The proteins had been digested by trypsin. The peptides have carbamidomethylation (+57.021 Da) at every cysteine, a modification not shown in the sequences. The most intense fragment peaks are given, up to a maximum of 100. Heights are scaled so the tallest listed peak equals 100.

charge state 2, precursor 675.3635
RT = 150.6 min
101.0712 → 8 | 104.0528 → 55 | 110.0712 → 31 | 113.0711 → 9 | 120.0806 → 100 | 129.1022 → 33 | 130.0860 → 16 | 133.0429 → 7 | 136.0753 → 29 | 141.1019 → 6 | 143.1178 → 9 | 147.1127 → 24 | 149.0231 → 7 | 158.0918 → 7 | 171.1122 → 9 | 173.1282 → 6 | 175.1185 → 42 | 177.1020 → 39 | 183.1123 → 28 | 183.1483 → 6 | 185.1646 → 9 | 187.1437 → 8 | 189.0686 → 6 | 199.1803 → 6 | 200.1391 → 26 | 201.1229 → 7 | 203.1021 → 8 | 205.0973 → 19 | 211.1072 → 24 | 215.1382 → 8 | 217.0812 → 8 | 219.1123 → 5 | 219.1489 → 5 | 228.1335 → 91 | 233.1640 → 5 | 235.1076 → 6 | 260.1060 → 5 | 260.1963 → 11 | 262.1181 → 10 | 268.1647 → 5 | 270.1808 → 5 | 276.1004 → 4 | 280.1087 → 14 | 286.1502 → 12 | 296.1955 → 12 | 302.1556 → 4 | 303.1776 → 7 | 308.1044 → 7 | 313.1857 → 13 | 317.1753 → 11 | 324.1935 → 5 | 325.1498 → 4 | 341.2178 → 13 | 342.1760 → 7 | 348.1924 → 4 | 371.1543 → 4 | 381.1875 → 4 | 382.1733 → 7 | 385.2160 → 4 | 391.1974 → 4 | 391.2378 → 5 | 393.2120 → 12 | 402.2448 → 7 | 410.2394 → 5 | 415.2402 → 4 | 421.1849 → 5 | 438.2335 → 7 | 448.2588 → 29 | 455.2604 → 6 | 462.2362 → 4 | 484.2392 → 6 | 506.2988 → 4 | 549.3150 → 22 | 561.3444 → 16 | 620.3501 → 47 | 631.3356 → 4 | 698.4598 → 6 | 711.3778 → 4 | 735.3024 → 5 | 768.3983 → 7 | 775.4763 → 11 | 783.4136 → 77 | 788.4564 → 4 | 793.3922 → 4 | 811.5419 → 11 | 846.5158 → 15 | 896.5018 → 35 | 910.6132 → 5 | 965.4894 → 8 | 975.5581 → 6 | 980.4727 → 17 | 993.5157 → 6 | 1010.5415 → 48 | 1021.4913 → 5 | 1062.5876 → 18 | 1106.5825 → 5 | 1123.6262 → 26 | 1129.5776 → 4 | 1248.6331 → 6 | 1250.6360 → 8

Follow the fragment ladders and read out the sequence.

With a charge of 2+, the precursor at m/z 675.3635 amounts to 1348.712 Da as a neutral molecule.

We read the y series from the C-terminus, starting from water plus a proton (19.018):
y1 147.1127: +128.0949 = K
y2 260.1963: +113.0836 = L/I
y3 391.2378: +131.0415 = M
y4 448.2588: +57.0210 = G
y5 561.3444: +113.0856 = L/I
y7 775.4763: +214.1319 = a gap that could be L/I + T
y8 846.5158: +71.0395 = A
y9 975.5581: +129.0423 = E
y10 1062.5876: +87.0295 = S
y12 1250.6360: +188.0484 = a gap that could be G + M
Interval from the last y ion to the full peptide (MH+): 99.08 = V

These singly charged ions give only part of the sequence: V(188.0484 Da)SEA(214.1319 Da)LGMLK. Read L as L or I.

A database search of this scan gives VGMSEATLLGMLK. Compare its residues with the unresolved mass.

GM weighs 188.062, for the gap of 188.0484.
TL weighs 214.132, for the gap of 214.1319.
Its calculated mass is 1348.709 Da, and the precursor gives 1348.712.

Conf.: secure
Ions assigned:
ion	m/z
y1	147.1127
y2	260.1963
y3	391.2378
y4	448.2588
y5	561.3444
y7	775.4763
y8	846.5158
y9	975.5581
y10	1062.5876
y12	1250.6360
y1-NH3	130.0860
a2	129.1022
immonium M	104.0528
Further peaks fit a co-eluting peptide: LNLNLYAFVQR [z=2] - y1 175.1185, b2 228.1335, y2 303.1776, b3 341.2178, y3 402.2448, b4 455.2604, y4 549.3150, y5 620.3501, y6 783.4136, y7 896.5018, y8 1010.5415, y9 1123.6262